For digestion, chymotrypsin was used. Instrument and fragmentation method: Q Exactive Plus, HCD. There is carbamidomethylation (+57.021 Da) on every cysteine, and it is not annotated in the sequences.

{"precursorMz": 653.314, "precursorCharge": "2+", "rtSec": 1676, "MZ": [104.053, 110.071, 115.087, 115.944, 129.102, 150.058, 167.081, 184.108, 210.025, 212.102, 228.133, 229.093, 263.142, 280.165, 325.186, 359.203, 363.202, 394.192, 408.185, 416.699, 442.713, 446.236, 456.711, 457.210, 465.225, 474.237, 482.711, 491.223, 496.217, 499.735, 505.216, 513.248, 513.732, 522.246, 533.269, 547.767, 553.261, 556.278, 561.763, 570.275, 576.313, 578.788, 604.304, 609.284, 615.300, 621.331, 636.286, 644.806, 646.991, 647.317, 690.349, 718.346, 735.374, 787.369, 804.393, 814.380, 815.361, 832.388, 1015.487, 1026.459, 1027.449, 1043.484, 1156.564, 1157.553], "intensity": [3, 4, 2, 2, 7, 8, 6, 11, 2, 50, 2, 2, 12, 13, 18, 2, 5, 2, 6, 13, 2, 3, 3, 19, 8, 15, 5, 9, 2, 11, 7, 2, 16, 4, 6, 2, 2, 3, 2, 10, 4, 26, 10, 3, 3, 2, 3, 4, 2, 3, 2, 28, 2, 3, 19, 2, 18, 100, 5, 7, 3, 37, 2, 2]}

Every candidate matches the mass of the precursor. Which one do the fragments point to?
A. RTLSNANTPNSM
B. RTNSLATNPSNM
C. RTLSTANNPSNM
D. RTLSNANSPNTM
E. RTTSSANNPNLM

E, i.e. RTTSSANNPNLM.

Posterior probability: 0.99
Peak annotations:
104.053 imm M
150.058 y1
184.108 int. NP-CO
212.102 int. NP
228.133 int. NL
229.093 int. NN
263.142 y2
325.186 int. PNL
359.203 b3
408.185 b8-NH3 2+
416.699 b8 2+
446.236 b4
456.711 b9-NH3 2+
457.210 y4-NH3
465.225 b9 2+
474.237 y4
513.732 b10-NH3 2+
522.246 b10 2+
533.269 b5
570.275 b11-NH3 2+
576.313 a6
578.788 b11 2+
604.304 b6
690.349 a7
718.346 b7
804.393 a8
814.380 b8-H2O
815.361 b8-NH3
832.388 b8
1015.487 a10
1026.459 b10-NH3
1043.484 b10
1156.564 b11